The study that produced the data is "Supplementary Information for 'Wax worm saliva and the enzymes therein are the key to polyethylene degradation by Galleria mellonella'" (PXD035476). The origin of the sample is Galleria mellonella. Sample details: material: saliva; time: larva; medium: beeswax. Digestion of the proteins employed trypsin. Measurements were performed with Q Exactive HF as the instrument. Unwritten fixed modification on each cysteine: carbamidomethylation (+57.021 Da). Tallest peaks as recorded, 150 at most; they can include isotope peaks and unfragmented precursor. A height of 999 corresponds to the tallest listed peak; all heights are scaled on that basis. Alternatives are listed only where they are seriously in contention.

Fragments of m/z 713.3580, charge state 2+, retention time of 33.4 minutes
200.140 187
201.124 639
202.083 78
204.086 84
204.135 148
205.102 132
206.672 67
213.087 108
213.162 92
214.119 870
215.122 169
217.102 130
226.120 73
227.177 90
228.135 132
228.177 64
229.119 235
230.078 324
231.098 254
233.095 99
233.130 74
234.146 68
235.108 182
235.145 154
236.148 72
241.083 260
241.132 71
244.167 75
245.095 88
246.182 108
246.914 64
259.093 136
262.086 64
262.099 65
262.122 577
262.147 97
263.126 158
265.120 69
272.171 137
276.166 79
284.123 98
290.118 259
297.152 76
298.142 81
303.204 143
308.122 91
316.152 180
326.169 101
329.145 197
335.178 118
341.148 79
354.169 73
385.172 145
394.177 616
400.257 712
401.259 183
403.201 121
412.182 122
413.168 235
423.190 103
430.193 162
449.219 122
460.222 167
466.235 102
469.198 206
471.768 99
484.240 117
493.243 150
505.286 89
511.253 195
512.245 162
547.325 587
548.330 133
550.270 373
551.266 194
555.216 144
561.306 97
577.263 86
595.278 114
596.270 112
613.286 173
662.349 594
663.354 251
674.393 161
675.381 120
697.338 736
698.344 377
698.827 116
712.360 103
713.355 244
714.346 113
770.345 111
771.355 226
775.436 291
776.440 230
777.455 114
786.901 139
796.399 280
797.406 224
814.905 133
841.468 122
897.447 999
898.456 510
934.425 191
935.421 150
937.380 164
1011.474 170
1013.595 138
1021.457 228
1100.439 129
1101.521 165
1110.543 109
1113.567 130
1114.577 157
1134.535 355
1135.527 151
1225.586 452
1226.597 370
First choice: TVDNVTVFGVCSK (99%)
Formula: C61H100N16O21S
Share of listed intensity explained: 33%
Backbone bonds with an ion: 10 of 12
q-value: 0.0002
Observed mass: 1424.701 Da
Order taken from the database: T1-V2, S12-K13
Fragment annotation: 201.124 = b2, 234.146 = y2, 298.142 = b3-H2O, 316.152 = b3, 329.145 = internal VDN, 394.177 = y3, 412.182 = b4-H2O, 413.168 = b4-NH3, 430.193 = b4, 493.243 = y4, 511.253 = b5-H2O, 512.245 = b5-NH3, 550.270 = y5, 613.286 = y11++, 697.338 = y6, 698.344 = y6 M+1, 713.355 = prec++, 796.399 = y7, 797.406 = y7 M+1, 897.447 = y8, 898.456 = y8 M+1, 1110.543 = y10, 1225.586 = y11, 1226.597 = y11 M+1